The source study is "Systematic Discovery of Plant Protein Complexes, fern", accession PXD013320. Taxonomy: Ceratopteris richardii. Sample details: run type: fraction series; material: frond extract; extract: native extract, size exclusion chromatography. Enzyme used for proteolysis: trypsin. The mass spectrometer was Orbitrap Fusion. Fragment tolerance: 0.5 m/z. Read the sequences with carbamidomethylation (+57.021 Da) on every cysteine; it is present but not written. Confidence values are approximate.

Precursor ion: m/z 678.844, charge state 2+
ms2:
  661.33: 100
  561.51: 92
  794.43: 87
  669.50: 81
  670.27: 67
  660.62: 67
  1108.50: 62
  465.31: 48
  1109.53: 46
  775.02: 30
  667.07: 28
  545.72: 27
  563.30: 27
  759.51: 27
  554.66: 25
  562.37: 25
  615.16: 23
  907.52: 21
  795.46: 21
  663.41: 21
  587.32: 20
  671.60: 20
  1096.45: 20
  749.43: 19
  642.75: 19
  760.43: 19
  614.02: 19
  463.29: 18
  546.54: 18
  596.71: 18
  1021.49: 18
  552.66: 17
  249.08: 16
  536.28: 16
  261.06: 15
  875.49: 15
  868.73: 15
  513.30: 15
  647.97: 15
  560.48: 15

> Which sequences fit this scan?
{"FTSNLDTLGFNK": "secure, 99%"}

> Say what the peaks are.
* 261.06 = y2
* 465.31 = y4
* 794.43 = y7
* 907.52 = y8
* 1021.49 = y9
* 1108.50 = y10
* 249.08 = b2
* 563.30 = b5
* 1096.45 = b10
* 661.33 = b6-NH3
* 875.49 = b8-NH3
* 669.50 = precursor-H2O++
* 795.46 = y7 isotope
* 1109.53 = y10 isotope